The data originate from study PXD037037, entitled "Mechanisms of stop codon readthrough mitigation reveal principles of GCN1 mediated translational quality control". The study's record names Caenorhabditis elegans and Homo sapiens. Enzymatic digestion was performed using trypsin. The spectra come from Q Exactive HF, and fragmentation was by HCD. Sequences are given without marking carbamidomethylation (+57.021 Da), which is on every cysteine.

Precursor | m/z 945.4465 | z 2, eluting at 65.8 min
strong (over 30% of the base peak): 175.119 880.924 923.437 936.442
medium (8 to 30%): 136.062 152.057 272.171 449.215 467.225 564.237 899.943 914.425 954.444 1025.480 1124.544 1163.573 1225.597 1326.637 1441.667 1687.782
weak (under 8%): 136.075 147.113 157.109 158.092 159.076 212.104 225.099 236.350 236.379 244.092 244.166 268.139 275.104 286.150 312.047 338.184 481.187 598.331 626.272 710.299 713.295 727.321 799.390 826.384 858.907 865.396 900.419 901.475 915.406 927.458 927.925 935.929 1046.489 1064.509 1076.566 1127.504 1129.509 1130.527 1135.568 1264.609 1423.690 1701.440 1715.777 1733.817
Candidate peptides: {"EYRDTTVAGAVTQCYR": "99%"}
Modified residues: only the fixed ones
Elemental formula: C79H124N24O28S
Theoretical neutral mass: 1888.8738 Da
Precursor mass error: +2.5 ppm
Intensity explained: 65%
Backbone bonds with an ion: 13 of 15
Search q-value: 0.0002
Protein match: Large ribosomal subunit protein eL20 (rpl-18A, O44480)
Location: 99-114
Ion assignments: y1 at 175.119 | y2 at 338.184 | y4 at 626.272 | y5 at 727.321 | y6 at 826.384 | y8 at 954.444 | y9 at 1025.480 | y10 at 1124.544 | y11 at 1225.597 | y12 at 1326.637 | y13 at 1441.667 | y14^2+ at 799.390 | y15^2+ at 880.924 | b3 at 449.215 | b4 at 564.237 | b7 at 865.396 | b8 at 936.442 | b10 at 1064.509 | b11 at 1163.573 | b12 at 1264.609 | b15 at 1715.777 | y1-H2O at 157.109 | y1-NH3 at 158.092 | y3-NH3 at 481.187 | y5-NH3 at 710.299 | y13-H2O at 1423.690 | b2-H2O at 275.104 | b10-H2O at 1046.489 | a11 at 1135.568 | a15 at 1687.782 | immonium Y at 136.075